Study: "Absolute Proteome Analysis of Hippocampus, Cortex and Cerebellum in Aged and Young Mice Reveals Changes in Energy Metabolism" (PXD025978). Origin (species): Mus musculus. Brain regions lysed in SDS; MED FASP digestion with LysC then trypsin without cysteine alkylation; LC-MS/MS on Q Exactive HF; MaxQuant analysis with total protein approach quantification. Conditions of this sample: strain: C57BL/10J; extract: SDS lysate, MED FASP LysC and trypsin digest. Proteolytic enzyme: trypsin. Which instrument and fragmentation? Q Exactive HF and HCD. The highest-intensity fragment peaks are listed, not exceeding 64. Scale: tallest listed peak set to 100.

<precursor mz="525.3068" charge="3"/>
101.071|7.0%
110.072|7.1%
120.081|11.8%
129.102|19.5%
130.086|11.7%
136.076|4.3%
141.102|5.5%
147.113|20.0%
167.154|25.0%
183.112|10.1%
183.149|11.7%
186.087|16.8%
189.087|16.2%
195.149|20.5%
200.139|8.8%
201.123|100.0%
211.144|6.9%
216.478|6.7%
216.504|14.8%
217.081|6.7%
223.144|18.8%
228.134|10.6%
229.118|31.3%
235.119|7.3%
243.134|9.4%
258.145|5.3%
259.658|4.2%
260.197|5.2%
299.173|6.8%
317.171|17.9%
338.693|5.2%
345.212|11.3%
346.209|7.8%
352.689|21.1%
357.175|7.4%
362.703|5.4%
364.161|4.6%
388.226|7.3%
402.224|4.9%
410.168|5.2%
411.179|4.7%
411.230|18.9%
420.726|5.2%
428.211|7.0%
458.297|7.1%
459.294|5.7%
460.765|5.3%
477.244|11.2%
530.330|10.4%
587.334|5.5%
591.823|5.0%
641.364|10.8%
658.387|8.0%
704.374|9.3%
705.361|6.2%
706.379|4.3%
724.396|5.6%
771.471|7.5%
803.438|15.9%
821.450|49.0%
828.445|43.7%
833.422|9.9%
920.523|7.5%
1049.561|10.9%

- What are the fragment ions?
  147.113 → y_1
346.209 → y_3
459.294 → y_4
530.330 → y_5
658.387 → y_6
771.471 → y_7
211.144 → b_2
259.658 → b_5^2
317.171 → b_6^2
704.374 → b_7
352.689 → b_7^2
803.438 → b_8
402.224 → b_8^2
129.102 → y_1-H2O
130.086 → y_1-NH3
258.145 → y_2-NH3
641.364 → y_6-NH3
183.149 → a_2
101.071 → Q immonium
110.072 → H immonium

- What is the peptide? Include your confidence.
  PLLGHDAVIQALAQK, 99%

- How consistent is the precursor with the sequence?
  Computed m/z 525.3069, giving -0.1 ppm error.

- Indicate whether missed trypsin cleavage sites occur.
  Zero missed sites.

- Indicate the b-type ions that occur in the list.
  b2, b5, b6, b7 and b8.